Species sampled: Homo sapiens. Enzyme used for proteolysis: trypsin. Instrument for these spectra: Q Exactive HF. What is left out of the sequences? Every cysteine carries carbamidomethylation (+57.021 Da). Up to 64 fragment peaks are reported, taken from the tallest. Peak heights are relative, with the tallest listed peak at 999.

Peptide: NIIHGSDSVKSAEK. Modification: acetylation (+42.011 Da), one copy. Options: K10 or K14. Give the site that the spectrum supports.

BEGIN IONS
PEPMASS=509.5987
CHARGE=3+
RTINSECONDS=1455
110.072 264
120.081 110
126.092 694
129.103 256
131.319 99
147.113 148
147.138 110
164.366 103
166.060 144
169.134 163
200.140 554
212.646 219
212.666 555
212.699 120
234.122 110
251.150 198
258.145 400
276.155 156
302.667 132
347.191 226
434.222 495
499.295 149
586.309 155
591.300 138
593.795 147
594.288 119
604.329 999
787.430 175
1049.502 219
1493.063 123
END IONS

The modification must be on K10, not on K14, to fit y2 at 276.155, y3 at 347.191 and y4 at 434.222. Site = K10; peptide = NIIHGSDSVK(+42.01)SAEK.

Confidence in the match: firm, 99%
Marked peaks: H immonium = 110.072, K(ac)-NH3 immonium = 126.092, y1-H2O = 129.103, y1 = 147.113, a2 = 200.140, int IH = 251.150, y2-H2O = 258.145, y2 = 276.155, y5++ = 302.667, y3 = 347.191, y4 = 434.222, y5-H2O = 586.309, y11++ = 593.795, y5 = 604.329, y10 = 1049.502